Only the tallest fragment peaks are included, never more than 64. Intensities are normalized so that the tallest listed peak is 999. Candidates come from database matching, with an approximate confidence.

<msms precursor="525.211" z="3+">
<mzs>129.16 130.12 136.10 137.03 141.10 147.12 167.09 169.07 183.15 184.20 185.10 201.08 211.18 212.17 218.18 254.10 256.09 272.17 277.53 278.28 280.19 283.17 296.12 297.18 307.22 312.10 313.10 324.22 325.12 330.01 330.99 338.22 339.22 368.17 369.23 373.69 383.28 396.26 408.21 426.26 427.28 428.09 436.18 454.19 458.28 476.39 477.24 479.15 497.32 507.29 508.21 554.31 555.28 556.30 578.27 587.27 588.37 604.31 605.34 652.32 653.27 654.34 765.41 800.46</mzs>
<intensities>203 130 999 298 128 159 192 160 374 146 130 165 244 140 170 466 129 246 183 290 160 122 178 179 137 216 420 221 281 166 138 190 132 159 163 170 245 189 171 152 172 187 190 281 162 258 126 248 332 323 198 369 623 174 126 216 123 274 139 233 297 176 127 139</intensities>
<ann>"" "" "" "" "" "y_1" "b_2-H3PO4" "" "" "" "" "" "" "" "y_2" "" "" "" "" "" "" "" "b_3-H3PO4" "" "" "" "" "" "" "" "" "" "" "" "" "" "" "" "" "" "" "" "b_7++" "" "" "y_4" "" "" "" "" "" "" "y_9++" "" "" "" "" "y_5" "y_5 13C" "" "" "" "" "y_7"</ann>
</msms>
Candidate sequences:
* S(ph)PEAQT(ph)PVQEEAK [high]
Modifications: phosphorylation on S1 and phosphorylation on T6; Calculated monoisotopic mass: 1572.6110 Da; Share of listed intensity explained: 16%; Cleavages seen: 7 of 12; Taxon: Mus musculus; Neutral mass: 1572.611 Da; Order not shown by the fragments: S1-A4, Q5-T6

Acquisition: Organism of origin: Mus musculus. The data come from Orbitrap Fusion Lumos. Fragment m/z values are accurate only to about 0.5.